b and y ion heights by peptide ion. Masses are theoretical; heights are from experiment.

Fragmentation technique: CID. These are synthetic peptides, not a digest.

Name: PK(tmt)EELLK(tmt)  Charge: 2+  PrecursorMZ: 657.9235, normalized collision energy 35
376.276 : 1000 y1+
489.360 : 545 y2+
584.361 : 545 b3+
602.444 : 727 y3+
713.403 : 727 b4+
731.486 : 455 y4+
826.487 : 455 b5+
939.571 : 636 b6+

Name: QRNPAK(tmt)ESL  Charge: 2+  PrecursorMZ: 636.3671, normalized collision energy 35
219.134 : 20 y2+
248.635 : 90 b4++
285.167 : 110 b2+
348.177 : 50 y3+
353.221 : 20 y4++
388.739 : 40 y5++
399.210 : 170 b3+
437.266 : 150 y6++
462.782 : 230 b6++
494.287 : 40 y7++
496.263 : 60 b4+
527.304 : 1000 b7++
567.300 : 100 b5+
570.820 : 790 b8++
572.338 : 590 y8++
705.434 : 130 y4+
776.472 : 30 y5+
873.524 : 640 y6+
987.567 : 490 y7+
1053.600 : 10 b7+
1140.632 : 10 b8+

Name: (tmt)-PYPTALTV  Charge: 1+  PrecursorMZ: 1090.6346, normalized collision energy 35
490.286 : 520 b2+
587.339 : 20 b3+
601.356 : 60 y6+
688.387 : 210 b4+
759.424 : 700 b5+
872.508 : 1000 b6+
973.556 : 740 b7+

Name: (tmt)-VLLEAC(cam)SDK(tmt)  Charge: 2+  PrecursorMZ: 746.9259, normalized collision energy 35
329.239 : 510 b1+
376.276 : 1000 y1+
442.323 : 650 b2+
491.303 : 110 y2+
555.407 : 560 b3+
578.335 : 250 y3+
684.449 : 970 b4+
738.365 : 440 y4+
755.486 : 230 b5+
809.402 : 840 y5+
915.517 : 180 b6+
938.445 : 700 y6+
1002.549 : 80 b7+
1051.529 : 560 y7+
1117.576 : 990 b8+
1164.613 : 720 y8+

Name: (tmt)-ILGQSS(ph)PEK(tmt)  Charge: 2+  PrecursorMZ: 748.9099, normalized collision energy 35
343.254 : 100 b1+
376.276 : 190 y1+
456.338 : 100 b2+
505.318 : 20 y2+
513.360 : 50 b3+
602.371 : 1000 y3+
641.418 : 140 b4+
728.450 : 60 b5+
769.369 : 10 y4+
856.401 : 30 y5+
895.449 : 20 b6+
1041.482 : 80 y7+
1121.544 : 70 b8+
1154.566 : 60 y8+

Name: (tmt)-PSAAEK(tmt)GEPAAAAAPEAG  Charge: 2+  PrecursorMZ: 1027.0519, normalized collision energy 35
373.172 : 70 y4+
414.255 : 30 b2+
444.209 : 30 y5+
485.292 : 40 b3+
515.246 : 10 y6+
556.329 : 30 b4+
586.283 : 20 y7+
657.320 : 20 y8+
663.377 : 10 b9++
685.372 : 70 b5+
698.895 : 40 b10++
728.357 : 20 y9+
734.414 : 260 b11++
769.933 : 440 b12++
784.910 : 20 y15++
805.451 : 1000 b13++
820.428 : 20 y16++
825.410 : 80 y10+
863.944 : 10 y17++
889.496 : 40 b15++
954.453 : 540 y11+
1011.474 : 40 y12+
1042.630 : 30 b6+
1099.651 : 20 b7+
1228.694 : 140 b8+
1368.732 : 20 y13+
1396.784 : 20 b10+
1467.821 : 30 b11+
1538.858 : 20 b12+
1609.895 : 20 b13+
1680.932 : 50 b14+

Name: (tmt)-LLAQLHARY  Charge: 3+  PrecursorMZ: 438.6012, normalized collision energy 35
182.081 : 61 y1+
273.643 : 575 y4++
330.185 : 197 y5++
338.182 : 45 y2+
343.254 : 91 b1+
394.214 : 30 y6++
409.219 : 636 y3+
429.733 : 91 y7++
453.292 : 212 b6++
456.338 : 273 b2+
486.275 : 61 y8++
488.811 : 30 b7++
527.375 : 424 b3+
546.278 : 1000 y4+
566.861 : 30 b8++
655.434 : 666 b4+
659.362 : 318 y5+
768.518 : 318 b5+
787.421 : 15 y6+